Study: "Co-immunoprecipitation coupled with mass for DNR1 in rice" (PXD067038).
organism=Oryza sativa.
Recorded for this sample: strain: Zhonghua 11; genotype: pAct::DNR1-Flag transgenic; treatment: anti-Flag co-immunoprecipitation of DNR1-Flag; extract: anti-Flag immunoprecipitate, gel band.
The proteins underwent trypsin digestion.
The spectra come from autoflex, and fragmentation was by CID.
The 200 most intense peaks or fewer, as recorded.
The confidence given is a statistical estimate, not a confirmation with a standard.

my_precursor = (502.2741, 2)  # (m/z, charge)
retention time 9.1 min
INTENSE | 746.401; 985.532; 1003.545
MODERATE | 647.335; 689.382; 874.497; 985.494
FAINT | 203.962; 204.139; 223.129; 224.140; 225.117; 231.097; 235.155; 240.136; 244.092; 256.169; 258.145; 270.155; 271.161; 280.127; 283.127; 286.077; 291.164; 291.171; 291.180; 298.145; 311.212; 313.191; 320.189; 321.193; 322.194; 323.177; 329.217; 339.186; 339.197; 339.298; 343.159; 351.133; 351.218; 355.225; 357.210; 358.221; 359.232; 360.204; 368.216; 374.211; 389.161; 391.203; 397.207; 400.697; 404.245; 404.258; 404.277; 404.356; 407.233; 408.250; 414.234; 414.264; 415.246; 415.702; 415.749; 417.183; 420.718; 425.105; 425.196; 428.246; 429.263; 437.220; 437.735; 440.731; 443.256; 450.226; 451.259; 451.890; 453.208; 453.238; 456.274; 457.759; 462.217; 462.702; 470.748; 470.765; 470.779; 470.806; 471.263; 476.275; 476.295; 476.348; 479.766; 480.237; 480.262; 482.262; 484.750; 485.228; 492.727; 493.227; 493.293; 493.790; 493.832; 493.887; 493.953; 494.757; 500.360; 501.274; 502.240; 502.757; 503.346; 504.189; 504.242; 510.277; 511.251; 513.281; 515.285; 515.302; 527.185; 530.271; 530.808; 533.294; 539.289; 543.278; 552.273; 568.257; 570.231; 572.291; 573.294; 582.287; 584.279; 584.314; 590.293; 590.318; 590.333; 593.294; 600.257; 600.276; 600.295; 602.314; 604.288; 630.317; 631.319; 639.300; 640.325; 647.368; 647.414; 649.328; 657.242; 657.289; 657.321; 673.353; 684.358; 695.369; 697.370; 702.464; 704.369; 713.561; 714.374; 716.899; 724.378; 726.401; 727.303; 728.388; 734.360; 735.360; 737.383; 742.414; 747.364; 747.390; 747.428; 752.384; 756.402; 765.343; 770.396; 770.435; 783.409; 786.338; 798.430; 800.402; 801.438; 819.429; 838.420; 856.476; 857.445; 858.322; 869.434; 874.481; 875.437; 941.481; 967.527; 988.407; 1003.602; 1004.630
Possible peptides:
1) EKVNE[Carbamidomethyl]LSK: 55%
2) EKVNELSK[Carbamidomethyl]: 15%
3) something unlisted: 30%
Too few site-determining ions to place the modification firmly.
Observed mass: 1002.534 Da
Fragment ions (top candidate): 533.294 -> y4 | 647.335 -> y5 | 746.401 -> y6 | 874.497 -> y7 | 258.145 -> b2 | 357.210 -> b3 | 471.263 -> b4 | 657.321 -> b5 | 770.396 -> b6 | 857.445 -> b7 | 515.285 -> y4-18 | 630.317 -> y5-17 | 728.388 -> y6-18 | 856.476 -> y7-18 | 240.136 -> b2-18 | 339.197 -> b3-18 | 453.238 -> b4-18 | 639.300 -> b5-18 | 752.384 -> b6-18 | 329.217 -> a3 | 742.414 -> a6 | 1003.545 -> p | 631.319 -> y5-17 M+1